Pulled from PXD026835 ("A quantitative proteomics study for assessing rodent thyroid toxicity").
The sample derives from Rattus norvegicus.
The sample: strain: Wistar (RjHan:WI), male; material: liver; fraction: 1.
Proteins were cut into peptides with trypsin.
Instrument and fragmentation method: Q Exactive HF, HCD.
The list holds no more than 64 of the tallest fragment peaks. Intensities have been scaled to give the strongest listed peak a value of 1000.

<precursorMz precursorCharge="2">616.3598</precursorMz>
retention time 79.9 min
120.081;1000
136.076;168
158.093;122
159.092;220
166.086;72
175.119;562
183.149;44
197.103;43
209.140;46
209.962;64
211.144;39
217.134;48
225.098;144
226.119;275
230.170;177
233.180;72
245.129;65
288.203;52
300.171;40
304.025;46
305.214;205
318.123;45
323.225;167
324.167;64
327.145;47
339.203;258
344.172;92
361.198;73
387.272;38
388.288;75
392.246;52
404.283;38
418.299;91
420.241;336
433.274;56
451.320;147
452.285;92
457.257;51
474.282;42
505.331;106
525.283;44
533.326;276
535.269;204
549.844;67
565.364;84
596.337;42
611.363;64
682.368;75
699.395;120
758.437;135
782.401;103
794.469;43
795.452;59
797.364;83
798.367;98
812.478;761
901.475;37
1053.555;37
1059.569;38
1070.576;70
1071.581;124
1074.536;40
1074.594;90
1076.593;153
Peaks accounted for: 812.48 = y(6) | 175.12 = y(1) | 420.24 = b(1) | 533.33 = b(2) | 339.20 = internal-LPQ | 159.09 = immonium W | 305.21 = intact tag | 758.44 = b(4) | 158.09 = y(1)-NH3 | 699.40 = y(5) | 505.33 = a(2) | 344.17 = y(2)-NH3 | 452.29 = internal-LPQL | 682.37 = y(5)-NH3 | 361.20 = y(2) | 795.45 = y(6)-NH3 | 392.25 = a(1) | 457.26 = y(3)-NH3 | 525.28 = internal-PQLW | 474.28 = y(3)
Candidate: [TMTpro]-DLPQLWR
Probability correct: 0.99
Alternatives: none
Calculated monoisotopic mass: 1230.7045 Da
Mass error: +0.4 ppm
Share of listed intensity explained: 45%
Bonds covered: 5 of 6
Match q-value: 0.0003
Source protein: Sulfate anion transporter 1 (Slc26a1, P45380)
Position in protein: 463-469
Species: Rattus norvegicus
Neutral mass: 1230.705 Da
Residues whose order the peaks leave open: P3-Q4